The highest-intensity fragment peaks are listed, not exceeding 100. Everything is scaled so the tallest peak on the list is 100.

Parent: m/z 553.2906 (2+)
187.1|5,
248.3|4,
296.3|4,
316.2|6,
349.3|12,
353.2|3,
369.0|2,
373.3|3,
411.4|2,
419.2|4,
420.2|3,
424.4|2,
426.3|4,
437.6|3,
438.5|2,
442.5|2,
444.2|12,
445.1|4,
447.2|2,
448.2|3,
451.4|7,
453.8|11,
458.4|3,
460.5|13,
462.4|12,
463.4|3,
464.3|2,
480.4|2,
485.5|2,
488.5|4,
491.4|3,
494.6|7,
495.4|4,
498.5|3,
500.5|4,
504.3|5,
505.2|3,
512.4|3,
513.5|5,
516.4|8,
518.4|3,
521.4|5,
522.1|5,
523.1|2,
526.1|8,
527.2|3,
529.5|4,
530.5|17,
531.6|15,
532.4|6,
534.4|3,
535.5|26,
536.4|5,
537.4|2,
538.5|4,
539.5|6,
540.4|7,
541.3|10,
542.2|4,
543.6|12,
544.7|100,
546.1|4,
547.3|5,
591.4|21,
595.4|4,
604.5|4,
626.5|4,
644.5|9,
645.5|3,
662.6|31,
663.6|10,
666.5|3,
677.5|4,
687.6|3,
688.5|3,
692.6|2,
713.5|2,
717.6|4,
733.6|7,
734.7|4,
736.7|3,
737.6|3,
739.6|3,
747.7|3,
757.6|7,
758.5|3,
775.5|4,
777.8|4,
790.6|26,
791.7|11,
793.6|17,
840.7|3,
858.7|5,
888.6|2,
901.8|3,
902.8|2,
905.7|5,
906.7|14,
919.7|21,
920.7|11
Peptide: GEEGALSLTTK
Chance of being right: 99%
Mods: none
Calculated mass: 1104.5663 Da
Share of listed intensity explained: 46%
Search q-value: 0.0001
Peaks accounted for:
mz,ion
187.1,b2
248.3,y2
316.2,b3
349.3,y3
373.3,b4
426.3,b5-H2O
444.2,b5
445.1,b5 13C
460.5,y9++
462.4,y4
463.4,y4 13C
544.7,prec-H2O++
626.5,b7-H2O
644.5,b7
662.6,y6
663.6,y6 13C
733.6,y7
734.7,y7 13C
739.6,b8-H2O
757.6,b8
758.5,b8 13C
790.6,y8
791.7,y8 13C
858.7,b9
919.7,y9
920.7,y9 13C

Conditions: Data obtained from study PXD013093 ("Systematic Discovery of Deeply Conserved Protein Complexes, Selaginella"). Sample species: Selaginella moellendorffii. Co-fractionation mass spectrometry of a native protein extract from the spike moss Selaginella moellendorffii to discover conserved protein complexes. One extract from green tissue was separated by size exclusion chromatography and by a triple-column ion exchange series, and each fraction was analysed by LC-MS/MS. The sample: run type: fraction series; material: green tissue; extract: native protein extract, size exclusion chromatography; fraction: SEC fraction 26. The proteins underwent trypsin digestion. Spectra from Orbitrap Fusion Lumos. Fragments were measured at unit resolution, so match them within 0.5 m/z.